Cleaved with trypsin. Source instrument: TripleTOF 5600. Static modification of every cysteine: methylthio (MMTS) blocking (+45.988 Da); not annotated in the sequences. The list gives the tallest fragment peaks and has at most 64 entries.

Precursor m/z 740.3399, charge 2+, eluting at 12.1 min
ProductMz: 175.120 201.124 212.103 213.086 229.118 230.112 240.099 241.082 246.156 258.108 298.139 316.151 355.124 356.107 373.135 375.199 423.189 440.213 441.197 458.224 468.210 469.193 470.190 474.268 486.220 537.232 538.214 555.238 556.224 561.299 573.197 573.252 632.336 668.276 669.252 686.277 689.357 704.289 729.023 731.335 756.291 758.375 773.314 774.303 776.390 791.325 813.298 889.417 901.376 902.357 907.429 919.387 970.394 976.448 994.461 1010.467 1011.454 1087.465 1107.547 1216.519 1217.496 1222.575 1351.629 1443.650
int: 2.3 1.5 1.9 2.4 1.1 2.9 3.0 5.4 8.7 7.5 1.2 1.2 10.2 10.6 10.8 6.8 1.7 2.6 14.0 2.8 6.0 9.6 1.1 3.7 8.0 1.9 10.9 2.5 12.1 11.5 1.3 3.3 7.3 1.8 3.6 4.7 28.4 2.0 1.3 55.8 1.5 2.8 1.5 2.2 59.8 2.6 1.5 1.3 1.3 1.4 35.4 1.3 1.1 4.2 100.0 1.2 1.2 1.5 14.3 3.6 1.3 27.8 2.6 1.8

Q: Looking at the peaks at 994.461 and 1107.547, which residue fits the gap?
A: Gap of 113.086 observed, consistent with residue mass 113.084 for leucine or isoleucine (L/I).

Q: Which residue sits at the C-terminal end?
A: R = arginine.

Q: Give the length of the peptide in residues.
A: Peptide length = 14 residues.

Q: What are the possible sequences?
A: QEDISMSGASVEAR
P(correct): 99%
Other candidates: none in contention

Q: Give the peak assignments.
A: {"175.12": "y1", "201.12": "internal IS", "229.12": "internal DI", "230.11": "a2", "240.10": "b2-H2O", "241.08": "b2-NH3", "246.16": "y2", "258.11": "b2", "298.14": "internal DIS-H2O", "316.15": "internal DIS", "355.12": "b3-H2O", "356.11": "b3-NH3", "373.14": "b3", "375.20": "y3", "458.22": "a4", "468.21": "b4-H2O", "469.19": "b4-NH3", "474.27": "y4", "486.22": "b4", "555.24": "b5-H2O", "556.22": "b5-NH3", "561.30": "y5", "573.25": "b5", "632.34": "y6", "686.28": "b6-H2O", "689.36": "y7", "704.29": "b6", "731.34": "precursor-H2O^2+", "758.38": "y8-H2O", "773.31": "b7-H2O", "774.30": "b7-NH3", "776.39": "y8", "791.33": "b7", "889.42": "y9-H2O", "901.38": "b9-H2O", "902.36": "b9-NH3", "907.43": "y9", "919.39": "b9", "976.45": "y10-H2O", "994.46": "y10", "1087.47": "b11-H2O", "1107.55": "y11", "1216.52": "b12-H2O", "1217.50": "b12-NH3", "1222.58": "y12"}

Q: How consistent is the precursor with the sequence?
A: By calculation the m/z is 740.3408, which means an error of -1.3 ppm.